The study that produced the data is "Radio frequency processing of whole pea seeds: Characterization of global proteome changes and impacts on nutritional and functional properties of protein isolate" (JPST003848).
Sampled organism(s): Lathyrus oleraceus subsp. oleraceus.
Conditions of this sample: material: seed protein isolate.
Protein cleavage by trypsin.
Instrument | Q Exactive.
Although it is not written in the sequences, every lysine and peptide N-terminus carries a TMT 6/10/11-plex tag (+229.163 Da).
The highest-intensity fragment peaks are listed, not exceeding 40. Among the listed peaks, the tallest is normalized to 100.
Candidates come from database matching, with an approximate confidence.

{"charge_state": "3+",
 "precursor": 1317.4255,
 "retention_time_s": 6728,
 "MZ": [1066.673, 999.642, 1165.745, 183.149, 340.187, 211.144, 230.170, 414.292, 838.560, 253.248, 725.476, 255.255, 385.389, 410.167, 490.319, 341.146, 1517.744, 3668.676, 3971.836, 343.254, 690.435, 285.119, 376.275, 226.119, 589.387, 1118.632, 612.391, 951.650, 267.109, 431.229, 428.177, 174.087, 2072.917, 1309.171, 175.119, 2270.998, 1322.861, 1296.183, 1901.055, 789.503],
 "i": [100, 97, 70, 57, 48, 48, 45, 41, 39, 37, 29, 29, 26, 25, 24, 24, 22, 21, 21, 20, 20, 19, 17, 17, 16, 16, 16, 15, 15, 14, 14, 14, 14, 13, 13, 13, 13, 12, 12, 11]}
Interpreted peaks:
y1 +K: 376.275
y2 +N: 490.319
y3 +V: 589.387
y4 +T: 690.435
y5 +V: 789.503
y7 +PI: 999.642
y10 +PLL: 1322.861
b1 +I: 343.254
b2 +A: 414.292
b4 +PT: 612.391
b5 +I: 725.476
b6 +L: 838.560
b7 +L: 951.650
b8 +D: 1066.673
b9 +V: 1165.745
internal PL-CO: 183.149
internal PL: 211.144
internal PQ: 226.119
internal PQD: 341.146
internal PQDS: 428.177
tag ion: 230.170
Candidates: {"IAPTILLDVPQDSLIM(ox)SEEIFGPLLPIVTVNK": "90%"}
Modifications: oxidation on M16
Formula: C177[13C]8H307N37[15N]2O52S
Calculated monoisotopic mass: 3949.2507 Da
Precursor mass error: +1.0 ppm
Bonds covered: 15 of 31
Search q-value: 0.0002
Source protein: Aldehyde dehydrogenase (KIW84_052623, A0A9D5AFH7)
Position in protein: 325-356
Order not shown by the fragments: P3-T4, P10-G22, P23-L25, P26-I27